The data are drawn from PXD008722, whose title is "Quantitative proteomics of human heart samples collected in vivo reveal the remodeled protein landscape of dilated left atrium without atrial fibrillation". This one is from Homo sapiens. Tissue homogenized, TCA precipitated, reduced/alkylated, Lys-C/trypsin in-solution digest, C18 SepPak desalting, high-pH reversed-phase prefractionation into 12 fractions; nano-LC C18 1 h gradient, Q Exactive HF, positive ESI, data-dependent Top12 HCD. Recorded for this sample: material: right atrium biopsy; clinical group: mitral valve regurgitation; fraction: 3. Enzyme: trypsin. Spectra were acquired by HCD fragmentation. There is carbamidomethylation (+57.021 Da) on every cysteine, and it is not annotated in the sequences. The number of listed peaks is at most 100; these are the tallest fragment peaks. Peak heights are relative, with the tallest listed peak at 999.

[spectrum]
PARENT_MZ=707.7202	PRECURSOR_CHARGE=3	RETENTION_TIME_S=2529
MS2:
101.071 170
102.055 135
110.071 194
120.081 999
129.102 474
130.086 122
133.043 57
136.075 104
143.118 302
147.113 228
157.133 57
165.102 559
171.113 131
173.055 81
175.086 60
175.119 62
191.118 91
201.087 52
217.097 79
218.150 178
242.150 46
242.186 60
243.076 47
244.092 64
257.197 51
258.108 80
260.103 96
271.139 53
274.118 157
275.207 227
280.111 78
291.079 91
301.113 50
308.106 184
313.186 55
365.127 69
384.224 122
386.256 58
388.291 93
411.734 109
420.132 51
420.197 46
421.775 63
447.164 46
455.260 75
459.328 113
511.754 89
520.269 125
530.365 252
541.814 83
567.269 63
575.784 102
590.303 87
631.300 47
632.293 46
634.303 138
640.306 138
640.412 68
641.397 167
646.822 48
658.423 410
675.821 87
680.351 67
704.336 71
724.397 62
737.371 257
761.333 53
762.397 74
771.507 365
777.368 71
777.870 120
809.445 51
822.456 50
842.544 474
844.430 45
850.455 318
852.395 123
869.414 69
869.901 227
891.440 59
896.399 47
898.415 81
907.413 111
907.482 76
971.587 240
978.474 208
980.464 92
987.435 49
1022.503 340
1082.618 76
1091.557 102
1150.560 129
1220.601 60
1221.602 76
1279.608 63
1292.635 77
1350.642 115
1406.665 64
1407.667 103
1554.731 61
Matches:
1. AVGPHQFLGDQEAIQAAIKK (99%)
PTMs: none
Elemental formula: C95H153N27O28
Matched intensity: 63%
Bond coverage: 15 of 19
Residues the ladder does not order: A1-V2, G3-Q6
Assigned peaks: [(101.07, "imm Q"), (102.06, "imm E"), (110.07, "imm H"), (120.08, "imm F"), (129.10, "y(1)-18"), (130.09, "y(1)-17"), (143.12, "a(2)"), (147.11, "y(1)"), (171.11, "b(2)"), (173.06, "internal GD"), (201.09, "internal EA"), (242.15, "internal IQ"), (242.19, "internal IK"), (244.09, "internal DQ"), (257.20, "y(2)-18"), (258.11, "internal QE"), (271.14, "internal QAA"), (275.21, "y(2)"), (301.11, "internal GDQ"), (313.19, "internal AIQ"), (384.22, "internal AIQA"), (386.26, "y(7)^2+"), (388.29, "y(3)"), (420.20, "internal GPHQ"), (421.78, "y(8)^2+"), (459.33, "y(4)"), (511.75, "b(10)^2+"), (530.37, "y(5)"), (541.81, "y(10)-17^2+"), (567.27, "b(11)-17^2+"), (575.78, "b(11)^2+"), (590.30, "b(6)"), (631.30, "b(12)-18^2+"), (640.31, "b(12)^2+"), (641.40, "y(6)-17"), (658.42, "y(6)"), (675.82, "b(13)^2+"), (680.35, "internal PHQFLG"), (737.37, "b(7)"), (771.51, "y(7)"), (822.46, "a(8)"), (842.54, "y(8)"), (850.46, "b(8)"), (907.48, "b(9)"), (971.59, "y(9)"), (1022.50, "b(10)"), (1082.62, "y(10)-17"), (1150.56, "b(11)"), (1279.61, "b(12)"), (1350.64, "b(13)")]